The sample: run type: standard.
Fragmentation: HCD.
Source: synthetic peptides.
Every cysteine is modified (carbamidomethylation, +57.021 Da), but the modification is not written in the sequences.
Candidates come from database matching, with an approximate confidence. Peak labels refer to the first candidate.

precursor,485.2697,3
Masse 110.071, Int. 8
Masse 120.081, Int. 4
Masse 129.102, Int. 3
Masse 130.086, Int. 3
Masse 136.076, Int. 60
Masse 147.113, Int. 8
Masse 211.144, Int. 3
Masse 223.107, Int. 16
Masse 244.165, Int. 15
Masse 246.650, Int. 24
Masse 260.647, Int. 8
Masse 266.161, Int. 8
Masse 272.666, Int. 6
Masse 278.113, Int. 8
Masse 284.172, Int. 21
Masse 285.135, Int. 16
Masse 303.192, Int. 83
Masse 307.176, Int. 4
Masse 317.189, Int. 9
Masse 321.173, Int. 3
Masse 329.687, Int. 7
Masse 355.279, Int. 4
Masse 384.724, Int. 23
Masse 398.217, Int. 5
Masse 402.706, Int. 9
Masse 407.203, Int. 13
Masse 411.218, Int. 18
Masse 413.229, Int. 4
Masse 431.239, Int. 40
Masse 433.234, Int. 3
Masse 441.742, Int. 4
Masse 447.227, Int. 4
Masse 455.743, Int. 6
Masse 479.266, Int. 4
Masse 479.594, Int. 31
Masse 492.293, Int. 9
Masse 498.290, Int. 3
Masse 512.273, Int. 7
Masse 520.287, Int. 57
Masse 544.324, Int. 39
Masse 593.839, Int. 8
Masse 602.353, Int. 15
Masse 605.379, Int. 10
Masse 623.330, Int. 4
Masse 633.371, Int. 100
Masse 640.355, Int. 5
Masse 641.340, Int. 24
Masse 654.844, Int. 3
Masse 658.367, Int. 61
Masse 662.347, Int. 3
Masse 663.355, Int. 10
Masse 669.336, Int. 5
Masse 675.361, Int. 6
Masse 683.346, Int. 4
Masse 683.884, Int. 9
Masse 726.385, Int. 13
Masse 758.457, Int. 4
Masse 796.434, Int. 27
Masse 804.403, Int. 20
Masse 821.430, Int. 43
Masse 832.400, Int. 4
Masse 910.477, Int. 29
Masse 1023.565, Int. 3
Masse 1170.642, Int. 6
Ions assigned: 147.113 = y1, 284.172 = y2, 431.239 = y3, 544.324 = y4, 272.666 = y4^2+, 658.367 = y5, 329.687 = y5^2+, 821.430 = y6, 411.218 = y6^2+, 602.353 = y9^2+, 683.884 = y10^2+, 407.203 = b3, 520.287 = b4, 260.647 = b4^2+, 633.371 = b5, 317.189 = b5^2+, 796.434 = b6, 910.477 = b7, 455.743 = b7^2+, 1023.565 = b8, 129.102 = y1-18, 130.086 = y1-17, 266.161 = y2-18, 413.229 = y3-18, 641.340 = y5-17, 321.173 = y5-17^2+, 804.403 = y6-17, 402.706 = y6-17^2+, 593.839 = y9-17^2+, 447.227 = b7-17^2+, 223.107 = a2, 492.293 = a4, 605.379 = a5, 479.266 = parent-18^3+, 479.594 = parent-17^3+, 278.113 = internal YN, 285.135 = internal FH, 398.217 = internal LFH, 110.071 = imm H, 120.081 = imm F, 136.076 = imm Y
Ranked matches:
1) SYRIIYNLFHK | 99%
PTMs: none | Molecular formula: C70H104N18O16 | Precursor mass error: -0.3 ppm | Backbone bonds with an ion: 10 of 10